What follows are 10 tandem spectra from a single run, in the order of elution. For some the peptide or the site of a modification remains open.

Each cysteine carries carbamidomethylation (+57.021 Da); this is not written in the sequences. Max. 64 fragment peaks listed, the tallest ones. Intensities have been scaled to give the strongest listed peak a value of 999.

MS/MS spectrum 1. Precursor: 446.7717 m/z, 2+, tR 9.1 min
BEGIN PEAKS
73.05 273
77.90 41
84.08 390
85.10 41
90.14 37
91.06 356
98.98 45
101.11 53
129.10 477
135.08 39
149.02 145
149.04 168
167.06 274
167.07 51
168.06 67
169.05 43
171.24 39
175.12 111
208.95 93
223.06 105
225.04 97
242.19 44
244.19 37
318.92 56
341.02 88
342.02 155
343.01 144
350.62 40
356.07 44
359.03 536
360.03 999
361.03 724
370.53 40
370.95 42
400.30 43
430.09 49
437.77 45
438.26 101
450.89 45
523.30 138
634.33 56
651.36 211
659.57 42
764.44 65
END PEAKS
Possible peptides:
1. KLQGYKR	90%
Matched peaks: 84.08 (imm(K-NH3)), 651.36 (y5), 523.30 (y4), 175.12 (y1), 438.26 (prec-NH3++), 764.44 (y6), 634.33 (y5-NH3), 101.11 (a1), 437.77 (prec-H2O++), 242.19 (b2)

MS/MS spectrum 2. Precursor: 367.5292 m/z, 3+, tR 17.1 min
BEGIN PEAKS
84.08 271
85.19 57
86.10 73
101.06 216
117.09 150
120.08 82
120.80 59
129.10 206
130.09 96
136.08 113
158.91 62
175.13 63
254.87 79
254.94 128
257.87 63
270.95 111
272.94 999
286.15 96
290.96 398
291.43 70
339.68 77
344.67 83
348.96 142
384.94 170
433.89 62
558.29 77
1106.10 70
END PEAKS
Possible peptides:
1. REEKYTFK	90%
Matched peaks: 84.08 (imm(K-NH3)), 129.10 (y1-H2O), 136.08 (imm(Y)), 286.15 (b2), 130.09 (y1-NH3), 344.67 (b5-H2O++), 120.08 (imm(F)), 558.29 (y4)

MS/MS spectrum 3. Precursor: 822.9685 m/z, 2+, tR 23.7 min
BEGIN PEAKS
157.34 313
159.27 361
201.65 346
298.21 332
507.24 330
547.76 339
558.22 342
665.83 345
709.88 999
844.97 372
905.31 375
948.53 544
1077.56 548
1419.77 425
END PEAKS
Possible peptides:
1. IIAAAQESKTETVKR	60%
Matched peaks: 709.88 (y13++), 948.53 (y8), 298.21 (b3)

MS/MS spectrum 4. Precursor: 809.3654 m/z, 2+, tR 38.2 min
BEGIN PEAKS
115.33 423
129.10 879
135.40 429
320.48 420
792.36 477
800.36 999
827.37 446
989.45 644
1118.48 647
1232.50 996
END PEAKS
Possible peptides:
1. EQKNEYCYEGGIK	90%
Matched peaks: 800.36 (prec-H2O++), 129.10 (y1-H2O), 1118.48 (y9), 989.45 (y8), 792.36 (b6)

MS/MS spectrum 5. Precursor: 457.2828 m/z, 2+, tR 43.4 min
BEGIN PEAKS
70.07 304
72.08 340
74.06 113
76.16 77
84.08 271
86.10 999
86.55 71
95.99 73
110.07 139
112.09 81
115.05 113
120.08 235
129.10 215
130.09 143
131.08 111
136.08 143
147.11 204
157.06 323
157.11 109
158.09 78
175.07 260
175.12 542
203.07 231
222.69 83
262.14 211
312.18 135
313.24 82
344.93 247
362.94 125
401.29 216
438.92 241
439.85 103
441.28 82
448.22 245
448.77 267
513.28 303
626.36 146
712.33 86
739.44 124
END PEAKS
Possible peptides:
1. RQLDILR	65%
2. IRNEIIR	10%
Matched peaks, assuming the first: 86.10 (imm(L/I)), 175.12 (y1), 513.28 (b4), 448.77 (prec-NH3++), 401.29 (y3), 626.36 (b5), 739.44 (b6), 157.11 (y1-H2O), 112.09 (imm(R-NH3)), 158.09 (y1-NH3)

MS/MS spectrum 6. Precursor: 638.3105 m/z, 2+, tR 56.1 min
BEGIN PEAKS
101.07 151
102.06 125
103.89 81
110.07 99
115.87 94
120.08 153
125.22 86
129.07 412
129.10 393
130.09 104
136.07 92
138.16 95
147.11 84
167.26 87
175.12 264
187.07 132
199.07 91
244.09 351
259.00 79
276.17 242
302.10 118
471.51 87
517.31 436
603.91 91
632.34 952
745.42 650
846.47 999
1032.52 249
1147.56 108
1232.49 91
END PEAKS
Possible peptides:
1. GADGETIDQITR	99%
Matched peaks: 846.47 (y7), 632.34 (y5), 745.42 (y6), 517.31 (y4), 129.07 (b2), 244.09 (b3), 175.12 (y1), 276.17 (y2), 101.07 (a2), 187.07 (internal-AD), 102.06 (imm(E)), 1147.56 (y10)

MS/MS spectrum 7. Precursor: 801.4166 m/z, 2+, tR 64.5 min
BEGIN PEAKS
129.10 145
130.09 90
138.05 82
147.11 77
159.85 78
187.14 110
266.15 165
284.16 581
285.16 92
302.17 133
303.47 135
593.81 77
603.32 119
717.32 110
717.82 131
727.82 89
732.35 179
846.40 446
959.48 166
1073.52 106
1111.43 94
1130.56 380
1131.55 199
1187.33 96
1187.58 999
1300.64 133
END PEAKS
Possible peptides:
1. ISTIGGNINENSGGLR	99%
Matched peaks: 1187.58 (y12), 284.16 (b3-H2O), 846.40 (y8), 1130.56 (y11), 732.35 (y7), 959.48 (y9), 302.17 (b3), 1300.64 (y13), 603.32 (y6), 1073.52 (y10)

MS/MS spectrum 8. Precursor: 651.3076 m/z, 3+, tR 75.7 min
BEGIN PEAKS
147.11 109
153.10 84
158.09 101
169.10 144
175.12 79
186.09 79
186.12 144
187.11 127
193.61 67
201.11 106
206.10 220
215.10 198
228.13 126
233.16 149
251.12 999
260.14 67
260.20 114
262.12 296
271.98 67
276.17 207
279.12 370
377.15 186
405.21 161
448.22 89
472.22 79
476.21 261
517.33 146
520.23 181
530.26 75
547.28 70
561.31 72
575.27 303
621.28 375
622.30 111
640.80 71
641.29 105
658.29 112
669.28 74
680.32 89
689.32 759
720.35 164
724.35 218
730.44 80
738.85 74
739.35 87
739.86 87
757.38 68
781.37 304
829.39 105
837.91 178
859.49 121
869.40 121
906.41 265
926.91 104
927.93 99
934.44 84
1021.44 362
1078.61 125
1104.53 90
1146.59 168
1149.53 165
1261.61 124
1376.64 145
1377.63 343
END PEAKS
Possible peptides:
1. VDFNVPMKDGEVTDETR	99%
Matched peaks: 689.32 (y12++), 621.28 (y5), 1021.44 (y9), 1377.63 (y12), 575.27 (b5), 262.12 (internal-FN), 906.41 (y8), 476.21 (b4), 276.17 (y2), 215.10 (b2), 377.15 (internal-DFN), 520.23 (y4), 1149.53 (y10), 720.35 (y6), 405.21 (y3), 187.11 (a2), 869.40 (y15++), 658.29 (internal-PMKDGE), 926.91 (y16++), 158.09 (y1-NH3), 680.32 (y12-H2O++), 739.86 (y13++ M+2), 739.35 (y13++ M+1), 175.12 (y1), 472.22 (internal-PMKD), 738.85 (y13++), 640.80 (y11++), 547.28 (a5), 260.14 (internal-MK)

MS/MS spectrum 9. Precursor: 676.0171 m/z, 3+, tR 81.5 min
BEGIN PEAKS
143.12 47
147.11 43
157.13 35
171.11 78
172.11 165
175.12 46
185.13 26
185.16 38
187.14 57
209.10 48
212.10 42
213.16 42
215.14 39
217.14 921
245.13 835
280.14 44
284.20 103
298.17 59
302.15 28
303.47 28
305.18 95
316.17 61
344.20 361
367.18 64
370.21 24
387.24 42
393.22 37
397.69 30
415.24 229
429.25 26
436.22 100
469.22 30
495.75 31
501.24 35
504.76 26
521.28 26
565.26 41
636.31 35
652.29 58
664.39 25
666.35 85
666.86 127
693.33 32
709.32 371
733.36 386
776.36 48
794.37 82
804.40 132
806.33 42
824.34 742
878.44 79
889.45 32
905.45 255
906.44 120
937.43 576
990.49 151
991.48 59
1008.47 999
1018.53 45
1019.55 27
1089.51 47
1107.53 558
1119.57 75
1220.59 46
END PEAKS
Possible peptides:
1. AHALQGDTLTITAPNEFAR	99%
Matched peaks: 733.36 (y6), 905.45 (y8), 990.49 (b10-H2O), 804.40 (y7), 794.37 (b8), 1119.57 (y10), 367.18 (y6++), 991.48 (b10-NH3), 209.10 (b2), 776.36 (b8-H2O), 175.12 (y1), 1018.53 (y9), 280.14 (b3), 393.22 (b4), 636.31 (y5), 693.33 (b7), 889.45 (b9-H2O), 495.75 (b10-H2O++), 397.69 (b8++), 521.28 (b5), 504.76 (b10++)
Probably mixed in: MLVAIDGSEMSAK, charge 2, m/z 676.33; its peaks: 147.11 (y1), 245.13 (b2), 305.18 (y3), 344.20 (b3), 415.24 (b4), 436.22 (y4), 565.26 (y5), 652.29 (y6), 709.32 (y7), 824.34 (y8), 937.43 (y9), 1008.47 (y10), 1107.53 (y11)

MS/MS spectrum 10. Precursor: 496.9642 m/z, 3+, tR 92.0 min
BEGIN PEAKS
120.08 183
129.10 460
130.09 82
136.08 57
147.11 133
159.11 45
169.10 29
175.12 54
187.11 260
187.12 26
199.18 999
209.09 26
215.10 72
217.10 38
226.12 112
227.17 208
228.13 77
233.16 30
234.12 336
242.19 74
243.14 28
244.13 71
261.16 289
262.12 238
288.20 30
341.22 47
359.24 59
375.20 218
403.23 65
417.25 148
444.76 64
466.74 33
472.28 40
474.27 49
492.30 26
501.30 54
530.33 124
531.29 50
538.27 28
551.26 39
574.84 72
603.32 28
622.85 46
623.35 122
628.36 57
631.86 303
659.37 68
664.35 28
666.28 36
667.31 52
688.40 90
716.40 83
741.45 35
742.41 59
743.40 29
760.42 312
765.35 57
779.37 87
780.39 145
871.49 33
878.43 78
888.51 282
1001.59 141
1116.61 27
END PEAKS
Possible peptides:
1. LINFLKTELGVNK	99%
Matched peaks: 199.18 (a2), 129.10 (y1-H2O), 234.12 (internal-NF-CO), 760.42 (y7), 631.86 (y11++), 261.16 (y2), 888.51 (y8), 262.12 (internal-NF), 375.20 (internal-INF), 227.17 (b2), 120.08 (imm(F)), 417.25 (y4), 1001.59 (y9), 147.11 (y1), 530.33 (y5), 623.35 (y11-NH3++), 688.40 (y12++), 130.09 (y1-NH3), 228.13 (internal-IN), 242.19 (internal-LK), 574.84 (y10++), 244.13 (y2-NH3), 659.37 (y6), 444.76 (y8++), 742.41 (y7-H2O), 501.30 (y9++), 341.22 (b3), 622.85 (y11-H2O++), 472.28 (internal-LKTE), 871.49 (y8-NH3), 743.40 (y7-NH3), 243.14 (y2-H2O), 492.30 (y9-H2O++)

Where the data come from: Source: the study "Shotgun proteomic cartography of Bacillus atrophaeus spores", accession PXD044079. Sample: Bacillus atrophaeus ATCC 9372. Sample details: strain: ATCC 9372; material: spores; extract: SDS-PAGE single band, trypsin digest. The protease here was trypsin. Measurements were performed with Q Exactive HF as the instrument.